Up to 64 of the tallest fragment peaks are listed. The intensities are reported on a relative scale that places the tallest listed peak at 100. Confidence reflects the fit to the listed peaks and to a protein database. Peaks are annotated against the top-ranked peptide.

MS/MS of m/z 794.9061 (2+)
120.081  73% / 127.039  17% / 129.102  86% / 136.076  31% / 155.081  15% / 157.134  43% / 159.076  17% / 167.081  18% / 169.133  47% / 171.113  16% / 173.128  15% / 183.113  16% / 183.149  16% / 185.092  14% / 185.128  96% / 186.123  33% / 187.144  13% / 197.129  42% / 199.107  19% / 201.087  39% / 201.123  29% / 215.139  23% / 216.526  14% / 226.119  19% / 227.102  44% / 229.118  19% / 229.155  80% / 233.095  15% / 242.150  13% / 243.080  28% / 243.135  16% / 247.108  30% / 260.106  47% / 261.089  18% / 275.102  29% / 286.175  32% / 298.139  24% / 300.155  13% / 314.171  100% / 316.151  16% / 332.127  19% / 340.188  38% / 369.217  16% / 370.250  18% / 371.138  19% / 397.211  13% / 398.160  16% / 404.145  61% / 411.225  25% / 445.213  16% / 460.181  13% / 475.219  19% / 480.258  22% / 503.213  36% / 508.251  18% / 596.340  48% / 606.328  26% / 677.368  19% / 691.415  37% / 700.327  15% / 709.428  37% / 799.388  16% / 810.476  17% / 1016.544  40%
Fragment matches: a(2)+ at 157.13, b(2)+ at 185.13, a(3)+ at 286.18, b(3)+ at 314.17, b(4)+ at 445.21, y(6)+ at 606.33, y(7)+ at 677.37, y(10)+ at 1016.54
Match: IAEMQPELAGKITGM
Est. probability: 85%
Other contenders: something unlisted (confidence 15%)
PTMs: none
Formula: C68H117N17O22S2
Mass error: -1.5 ppm
Matched intensity: 20%
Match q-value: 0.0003
Source protein: Polyadenylate-binding protein (AA0117_g5906, A0A177DPJ8)
Order taken from the database: I1-A2, P6-L8, G10-M15

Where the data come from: Recorded for this sample: organism: Alternaria alternata; material: resting conidia. The digestion used trypsin. Analysis was carried out on Q Exactive.